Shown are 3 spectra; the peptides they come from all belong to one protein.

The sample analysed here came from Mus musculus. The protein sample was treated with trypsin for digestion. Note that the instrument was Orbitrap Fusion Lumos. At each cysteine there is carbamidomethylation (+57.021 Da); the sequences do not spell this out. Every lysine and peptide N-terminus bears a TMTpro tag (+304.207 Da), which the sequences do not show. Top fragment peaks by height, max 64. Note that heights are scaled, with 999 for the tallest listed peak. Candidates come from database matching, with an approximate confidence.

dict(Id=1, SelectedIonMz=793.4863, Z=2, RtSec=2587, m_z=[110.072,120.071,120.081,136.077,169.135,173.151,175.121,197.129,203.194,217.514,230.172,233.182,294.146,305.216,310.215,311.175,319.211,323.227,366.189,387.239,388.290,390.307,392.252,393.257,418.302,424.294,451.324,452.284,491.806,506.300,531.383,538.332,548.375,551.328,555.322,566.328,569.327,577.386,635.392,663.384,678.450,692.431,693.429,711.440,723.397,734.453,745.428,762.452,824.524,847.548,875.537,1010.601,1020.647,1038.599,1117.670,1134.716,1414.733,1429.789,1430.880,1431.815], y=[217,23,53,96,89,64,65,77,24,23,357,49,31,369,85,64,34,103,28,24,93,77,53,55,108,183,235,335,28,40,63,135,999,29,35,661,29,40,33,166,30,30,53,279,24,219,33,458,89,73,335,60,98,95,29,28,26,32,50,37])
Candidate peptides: {"FNPVLYPK": "99%"}
Fragment assignments: immonium F = 120.08; immonium Y = 136.08; internal PV-28 = 169.14; internal PV = 197.13; tag ion = 305.22; internal PVL = 310.22; internal NPV = 311.18; a1 = 424.29; y1 = 451.32; b1 = 452.28; a2 = 538.33; y2 = 548.38; b2 = 566.33; a3 = 635.39; b3 = 663.38; y3-18 = 693.43; y3 = 711.44; a4 = 734.45; b4-17 = 745.43; b4 = 762.45; y4 = 824.52; b5 = 875.54; a6 = 1010.60; y6 = 1020.65; b6 = 1038.60; y7-17 = 1117.67

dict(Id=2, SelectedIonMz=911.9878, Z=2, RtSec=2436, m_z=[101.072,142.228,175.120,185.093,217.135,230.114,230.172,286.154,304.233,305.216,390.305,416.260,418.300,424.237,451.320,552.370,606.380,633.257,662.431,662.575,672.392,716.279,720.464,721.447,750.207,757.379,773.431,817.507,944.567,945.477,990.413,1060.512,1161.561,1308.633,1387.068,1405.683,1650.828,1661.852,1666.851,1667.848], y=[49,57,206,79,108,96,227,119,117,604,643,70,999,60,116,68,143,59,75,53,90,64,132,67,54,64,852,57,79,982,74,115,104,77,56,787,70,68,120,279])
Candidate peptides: {"LPFTDGDTQQLQR": "99%"}
Fragment assignments: immonium Q = 101.07; y1 = 175.12; internal TQ = 230.11; y2-17 = 286.15; tag ion = 305.22; a1 = 390.31; y3 = 416.26; b1 = 418.30; internal PFTDGD = 633.26; b3 = 662.43; y5 = 672.39; y6 = 773.43; y8 = 945.48; y9 = 1060.51; y10 = 1161.56; y11 = 1308.63; y12 = 1405.68

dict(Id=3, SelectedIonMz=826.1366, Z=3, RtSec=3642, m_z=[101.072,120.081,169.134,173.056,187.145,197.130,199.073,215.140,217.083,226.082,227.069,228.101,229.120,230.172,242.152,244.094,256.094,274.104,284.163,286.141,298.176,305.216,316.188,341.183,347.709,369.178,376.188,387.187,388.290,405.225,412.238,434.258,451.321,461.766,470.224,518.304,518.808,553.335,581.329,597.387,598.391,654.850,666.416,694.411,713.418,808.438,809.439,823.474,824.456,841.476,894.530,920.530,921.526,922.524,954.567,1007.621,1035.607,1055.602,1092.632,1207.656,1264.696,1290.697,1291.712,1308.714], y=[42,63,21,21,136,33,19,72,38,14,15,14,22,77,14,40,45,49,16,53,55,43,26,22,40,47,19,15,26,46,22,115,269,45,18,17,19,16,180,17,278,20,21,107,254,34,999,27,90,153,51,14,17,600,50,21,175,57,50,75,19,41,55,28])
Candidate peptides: {"EFLDLLGDTITLQDFK": "99%"}
Fragment assignments: immonium Q = 101.07; immonium F = 120.08; internal GD = 173.06; internal TI-28 = 187.15; internal TI-18 = 197.13; internal DT-18 = 199.07; internal TI = 215.14; internal DT = 217.08; internal LD = 229.12; internal LQ = 242.15; internal QD = 244.09; internal GDT-18 = 256.09; internal GDT = 274.10; internal LGD = 286.14; internal TIT-18 = 298.18; tag ion = 305.22; internal TIT = 316.19; internal FLD = 376.19; internal LGDT = 387.19; y4-18^2 = 412.24; b1 = 434.26; y1 = 451.32; a2 = 553.34; b2 = 581.33; y2 = 598.39; a3 = 666.42; b3 = 694.41; y3 = 713.42; b4 = 809.44; y4-18 = 823.47; y4-17 = 824.46; y4 = 841.48; a5 = 894.53; b5 = 922.52; y5 = 954.57; b6 = 1035.61; y6 = 1055.60; b7 = 1092.63; b8 = 1207.66; b9-18 = 1290.70; b9 = 1308.71

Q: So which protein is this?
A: Rap1 GTPase-activating protein 2 (Rap1gap2, Q5SVL6).

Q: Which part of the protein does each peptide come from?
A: FNPVLYPK (217-224), EFLDLLGDTITLQDFK (270-285), LPFTDGDTQQLQR (320-332).

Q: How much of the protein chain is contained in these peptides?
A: 37 of 712 residues covered (5%).